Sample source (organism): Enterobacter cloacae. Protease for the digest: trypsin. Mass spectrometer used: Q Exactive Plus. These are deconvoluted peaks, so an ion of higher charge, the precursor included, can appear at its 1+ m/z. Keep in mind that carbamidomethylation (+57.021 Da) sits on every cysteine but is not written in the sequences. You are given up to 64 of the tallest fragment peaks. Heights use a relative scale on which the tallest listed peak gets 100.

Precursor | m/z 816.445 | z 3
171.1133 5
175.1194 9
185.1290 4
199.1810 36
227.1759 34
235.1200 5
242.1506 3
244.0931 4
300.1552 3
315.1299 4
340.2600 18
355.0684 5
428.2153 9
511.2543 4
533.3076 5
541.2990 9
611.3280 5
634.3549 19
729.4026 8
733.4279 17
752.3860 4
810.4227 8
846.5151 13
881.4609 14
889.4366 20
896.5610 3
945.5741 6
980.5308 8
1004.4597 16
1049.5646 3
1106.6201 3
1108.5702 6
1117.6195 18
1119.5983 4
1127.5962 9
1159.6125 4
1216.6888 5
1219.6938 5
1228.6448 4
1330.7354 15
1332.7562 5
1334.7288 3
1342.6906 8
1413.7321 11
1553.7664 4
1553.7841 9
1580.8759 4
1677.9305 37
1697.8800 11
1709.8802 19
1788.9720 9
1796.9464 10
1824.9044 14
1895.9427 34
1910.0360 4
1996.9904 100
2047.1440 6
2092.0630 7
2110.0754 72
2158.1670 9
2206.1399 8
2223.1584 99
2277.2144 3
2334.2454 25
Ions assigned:
175.1194  y(1) +R
533.3076  y(5)
634.3549  y(6) +T
733.4279  y(7) +V
846.5151  y(8) +L
945.5741  y(9) +V
1216.6888  y(12) +VGD
1580.8759  y(15) +HIN
1677.9305  y(16) +P
2047.1440  y(20)
2277.2144  y(22) +T[Formyl]T
2334.2454  y(23) +G
171.1133  b(2) +IG
300.1552  b(3) +T[Formyl]
1117.6195  b(11)
1330.7354  b(13) +NV
1788.9720  y(17)-NH3
511.2543  b(6)-H2O
752.3860  b(8)-H2O
1697.8800  b(17)-NH3
1796.9464  b(18)-NH3
242.1506  int(GAI)
Peptide call: IGT[Formyl]TGAIQPHINVGDVLVTTASVR, 75% or [Formyl]-IGTTGAIQPHINVGDVLVTTASVR, 10% or IGTT[Formyl]GAIQPHINVGDVLVTTASVR, 5%
The site of the modification is ambiguous.